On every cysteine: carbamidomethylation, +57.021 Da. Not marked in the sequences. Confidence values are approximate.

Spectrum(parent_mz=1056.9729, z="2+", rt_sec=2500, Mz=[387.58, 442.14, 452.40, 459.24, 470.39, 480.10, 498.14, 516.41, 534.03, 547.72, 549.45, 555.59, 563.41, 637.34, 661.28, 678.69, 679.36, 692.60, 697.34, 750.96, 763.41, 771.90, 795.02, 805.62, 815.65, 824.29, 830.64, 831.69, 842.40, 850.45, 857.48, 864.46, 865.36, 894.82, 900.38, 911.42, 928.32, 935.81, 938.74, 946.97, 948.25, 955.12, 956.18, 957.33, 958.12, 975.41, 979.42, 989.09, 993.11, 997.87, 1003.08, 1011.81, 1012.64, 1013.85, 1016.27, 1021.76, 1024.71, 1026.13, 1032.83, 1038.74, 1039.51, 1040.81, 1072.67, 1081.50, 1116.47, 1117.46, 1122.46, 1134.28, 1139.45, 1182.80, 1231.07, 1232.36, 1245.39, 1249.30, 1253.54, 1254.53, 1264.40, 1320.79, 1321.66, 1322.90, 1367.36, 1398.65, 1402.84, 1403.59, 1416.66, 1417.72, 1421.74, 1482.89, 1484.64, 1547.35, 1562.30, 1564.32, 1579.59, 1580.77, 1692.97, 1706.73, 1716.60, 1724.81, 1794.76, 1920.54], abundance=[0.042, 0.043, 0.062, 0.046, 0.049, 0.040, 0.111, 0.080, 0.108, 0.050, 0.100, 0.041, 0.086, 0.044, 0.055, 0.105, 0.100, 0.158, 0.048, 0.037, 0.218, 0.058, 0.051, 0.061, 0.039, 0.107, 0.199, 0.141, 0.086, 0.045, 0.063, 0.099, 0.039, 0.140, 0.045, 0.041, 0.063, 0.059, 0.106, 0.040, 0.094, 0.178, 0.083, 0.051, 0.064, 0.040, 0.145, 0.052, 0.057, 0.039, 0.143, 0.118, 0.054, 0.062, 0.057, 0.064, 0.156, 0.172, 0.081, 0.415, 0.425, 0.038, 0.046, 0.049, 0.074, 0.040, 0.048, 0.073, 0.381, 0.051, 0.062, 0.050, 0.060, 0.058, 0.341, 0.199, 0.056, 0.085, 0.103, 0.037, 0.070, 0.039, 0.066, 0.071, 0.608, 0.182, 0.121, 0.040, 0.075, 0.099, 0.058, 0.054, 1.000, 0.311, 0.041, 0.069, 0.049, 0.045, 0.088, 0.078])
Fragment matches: y4 at 549.45, y5 at 692.60, y6 at 763.41, y7 at 864.46, y8 at 979.42, y9 at 1139.45, y10 at 1253.54, y11 at 1416.66, y12 at 1579.59, y15^2+ at 948.25, b5 at 534.03, b6 at 697.34, b12 at 1421.74, b14 at 1724.81, y9-17 at 1122.46, y11-18 at 1398.65, b5-18 at 516.41, b6-18 at 679.36, b7-18 at 842.40, b9-18 at 1116.47, b10-17 at 1232.36, b12-18 at 1403.59, b14-18 at 1706.73, y7 iso1 at 865.36, y10 iso1 at 1254.53, y11 iso1 at 1417.72, y12 iso1 at 1580.77
Putative peptide: FATTIYYNCDTAE(+14.02)CTLR
ID confidence: highly likely
Modified residues: methylation on E13 | Elemental formula: C91H137N23O31S2 | Theoretical neutral mass: 2111.9292 Da | Precursor mass error: +1.0 ppm | Share of listed intensity explained: 45% | Bond coverage: 11 of 16

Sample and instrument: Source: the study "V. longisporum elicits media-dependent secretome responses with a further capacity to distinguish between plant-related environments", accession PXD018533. Sample source (organism): Verticillium longisporum. Conditions of this sample: strain: Vl43; material: culture supernatant (exoproteome); medium: simulated xylem medium; time: 4 days in test medium after 4 days pre-culture. The digesting enzyme was trypsin. The fragmentation method was CID, and the measurements were made on LTQ Orbitrap Velos. MS2 resolution: low (0.5 m/z tolerance).